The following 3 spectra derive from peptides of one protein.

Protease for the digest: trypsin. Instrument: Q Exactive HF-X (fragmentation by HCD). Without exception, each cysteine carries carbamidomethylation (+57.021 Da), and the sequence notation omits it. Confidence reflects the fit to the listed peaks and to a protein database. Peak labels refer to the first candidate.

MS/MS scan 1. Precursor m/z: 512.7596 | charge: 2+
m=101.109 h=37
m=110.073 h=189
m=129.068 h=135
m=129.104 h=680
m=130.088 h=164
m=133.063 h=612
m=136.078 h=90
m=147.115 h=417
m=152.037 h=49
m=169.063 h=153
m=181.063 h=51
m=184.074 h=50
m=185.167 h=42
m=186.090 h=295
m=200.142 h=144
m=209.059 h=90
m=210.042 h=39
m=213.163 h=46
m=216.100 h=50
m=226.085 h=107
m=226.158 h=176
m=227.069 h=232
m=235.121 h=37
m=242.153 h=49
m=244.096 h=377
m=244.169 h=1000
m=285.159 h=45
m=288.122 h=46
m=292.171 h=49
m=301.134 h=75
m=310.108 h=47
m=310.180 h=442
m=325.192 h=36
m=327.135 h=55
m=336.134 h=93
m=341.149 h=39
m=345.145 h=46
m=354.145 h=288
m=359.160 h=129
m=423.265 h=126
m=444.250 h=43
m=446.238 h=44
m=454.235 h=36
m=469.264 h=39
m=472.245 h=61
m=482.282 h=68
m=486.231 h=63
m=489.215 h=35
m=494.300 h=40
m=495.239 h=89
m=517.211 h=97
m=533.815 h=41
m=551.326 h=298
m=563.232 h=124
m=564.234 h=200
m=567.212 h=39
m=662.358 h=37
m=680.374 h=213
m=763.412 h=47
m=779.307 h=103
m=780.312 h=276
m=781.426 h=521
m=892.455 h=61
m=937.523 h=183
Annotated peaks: 147.115 is y1 +K; 310.180 is y2 +Y; 423.265 is y3 +I; 494.300 is y4 +A; 551.326 is y5 +G; 680.374 is y6 +E; 781.426 is y7 +T; 244.096 is b2 +DQ; 345.145 is b3 +T; 129.104 is y1-H2O; 130.088 is y1-NH3; 292.171 is y2-H2O; 662.358 is y6-H2O; 763.412 is y7-H2O; 892.455 is y8-NH3; 446.238 is y8-H2O 2+; 226.085 is b2-H2O; 227.069 is b2-NH3; 327.135 is b3-H2O; 216.100 is a2; 242.153 is int GAI; 288.122 is int TEG; 341.149 is int QTE-H2O; 359.160 is int QTE; 101.109 is imm K; 136.078 is imm Y
Plausible peptides:
- DQTEGAIYK (confident)

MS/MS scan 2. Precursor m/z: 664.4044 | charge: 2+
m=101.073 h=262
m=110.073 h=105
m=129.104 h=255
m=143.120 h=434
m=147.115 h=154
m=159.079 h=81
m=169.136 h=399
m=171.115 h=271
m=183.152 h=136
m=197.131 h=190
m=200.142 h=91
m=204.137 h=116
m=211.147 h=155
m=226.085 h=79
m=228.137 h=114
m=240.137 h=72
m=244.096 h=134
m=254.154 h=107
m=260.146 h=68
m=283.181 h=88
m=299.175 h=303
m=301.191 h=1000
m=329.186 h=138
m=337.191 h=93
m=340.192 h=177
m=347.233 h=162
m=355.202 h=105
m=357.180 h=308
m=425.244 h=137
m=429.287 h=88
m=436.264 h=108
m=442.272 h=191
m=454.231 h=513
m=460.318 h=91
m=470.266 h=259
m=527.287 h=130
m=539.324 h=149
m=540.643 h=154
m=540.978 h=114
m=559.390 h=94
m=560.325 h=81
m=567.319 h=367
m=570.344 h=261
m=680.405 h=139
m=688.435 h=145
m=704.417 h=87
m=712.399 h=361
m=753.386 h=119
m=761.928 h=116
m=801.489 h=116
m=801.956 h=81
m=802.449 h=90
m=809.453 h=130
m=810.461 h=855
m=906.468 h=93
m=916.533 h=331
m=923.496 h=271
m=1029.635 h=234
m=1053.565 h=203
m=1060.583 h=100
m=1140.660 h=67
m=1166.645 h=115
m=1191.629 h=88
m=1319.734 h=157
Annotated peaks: 147.115 is y1 +K; 347.233 is y3 +SL; 460.318 is y4 +I; 559.390 is y5 +V; 688.435 is y6 +E; 1029.635 is y9 +LDI; 171.115 is b2 +GI; 299.175 is b3 +Q; 527.287 is b5 +LD; 129.104 is y1-H2O; 1140.660 is y10-NH3; 570.344 is y10-H2O 2+; 143.120 is a2; 357.180 is int QLD; 470.266 is int IQLD; 101.073 is imm Q
Plausible peptides:
- GIQLDIEVISLK (confident)

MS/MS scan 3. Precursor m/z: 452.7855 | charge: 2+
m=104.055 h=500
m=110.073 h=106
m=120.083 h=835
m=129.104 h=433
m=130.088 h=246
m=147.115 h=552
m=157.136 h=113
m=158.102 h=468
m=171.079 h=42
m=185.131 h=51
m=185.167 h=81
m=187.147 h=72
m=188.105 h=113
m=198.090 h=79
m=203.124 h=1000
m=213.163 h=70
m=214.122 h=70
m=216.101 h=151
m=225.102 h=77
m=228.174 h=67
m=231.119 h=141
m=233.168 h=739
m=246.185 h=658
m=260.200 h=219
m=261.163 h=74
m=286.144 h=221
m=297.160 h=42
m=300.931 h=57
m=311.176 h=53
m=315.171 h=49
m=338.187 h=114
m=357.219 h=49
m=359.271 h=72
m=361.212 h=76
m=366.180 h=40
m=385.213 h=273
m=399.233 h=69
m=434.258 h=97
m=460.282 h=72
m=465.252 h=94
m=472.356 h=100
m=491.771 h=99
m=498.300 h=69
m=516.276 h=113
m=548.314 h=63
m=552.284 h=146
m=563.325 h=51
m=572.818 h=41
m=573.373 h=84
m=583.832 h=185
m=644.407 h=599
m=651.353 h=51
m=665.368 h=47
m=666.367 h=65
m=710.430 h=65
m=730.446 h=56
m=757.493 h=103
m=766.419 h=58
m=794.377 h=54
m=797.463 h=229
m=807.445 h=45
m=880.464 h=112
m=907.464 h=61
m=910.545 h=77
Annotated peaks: 147.115 is y1 +K; 260.200 is y2 +I; 359.271 is y3 +V; 472.356 is y4 +I; 644.407 is y6 +GD; 757.493 is y7 +I; 261.163 is b2 +FI; 129.104 is y1-H2O; 130.088 is y1-NH3; 233.168 is a2; 286.144 is int IGD; 385.213 is int GDIV; 120.083 is imm F
Plausible peptides:
- FIGDIVIK (confident)

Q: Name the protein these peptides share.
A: Lipid II isoglutaminyl synthase (glutamine-hydrolyzing) subunit GatD (gatD, A0AAW8R8M7, Carnobacterium divergens).

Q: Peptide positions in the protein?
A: GIQLDIEVISLK (34-45), FIGDIVIK (130-137), DQTEGAIYK (177-185).

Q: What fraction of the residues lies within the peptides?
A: That is 29 of 223 residues, so 13%.